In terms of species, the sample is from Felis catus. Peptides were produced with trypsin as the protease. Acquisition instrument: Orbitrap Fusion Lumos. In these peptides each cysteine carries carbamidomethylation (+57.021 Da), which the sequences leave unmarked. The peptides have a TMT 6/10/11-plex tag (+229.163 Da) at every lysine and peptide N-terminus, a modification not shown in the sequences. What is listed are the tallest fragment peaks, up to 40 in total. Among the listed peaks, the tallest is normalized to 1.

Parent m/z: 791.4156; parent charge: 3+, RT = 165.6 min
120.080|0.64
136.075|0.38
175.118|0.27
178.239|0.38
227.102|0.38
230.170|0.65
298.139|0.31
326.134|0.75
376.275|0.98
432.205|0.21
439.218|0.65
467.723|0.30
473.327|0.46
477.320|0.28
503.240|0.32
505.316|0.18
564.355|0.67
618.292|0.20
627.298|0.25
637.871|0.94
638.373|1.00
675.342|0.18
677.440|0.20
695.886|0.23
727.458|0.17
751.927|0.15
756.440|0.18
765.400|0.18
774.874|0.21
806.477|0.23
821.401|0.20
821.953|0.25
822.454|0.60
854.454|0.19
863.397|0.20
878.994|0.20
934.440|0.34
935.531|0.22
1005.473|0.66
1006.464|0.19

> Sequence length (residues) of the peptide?
Its length is 17 residues.

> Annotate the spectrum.
376.275 [y(1) +K], 477.320 [y(2) +T], 564.355 [y(3) +S], 677.440 [y(4) +I], 806.477 [y(5) +E], 935.531 [y(6) +E], 863.397 [b(5)], 934.440 [b(6) +A], 1005.473 [b(7) +A], 120.080 [Imm-F], 230.170 [intact tag]

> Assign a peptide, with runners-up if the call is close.
EDM(ox)LEAAFTLAEEISTK
Confidence in the match: 99%
Close rivals: n/a

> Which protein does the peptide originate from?
Enoyl-CoA hydratase 1 (ECH1, A0ABI8AAK7), residues 243 to 259.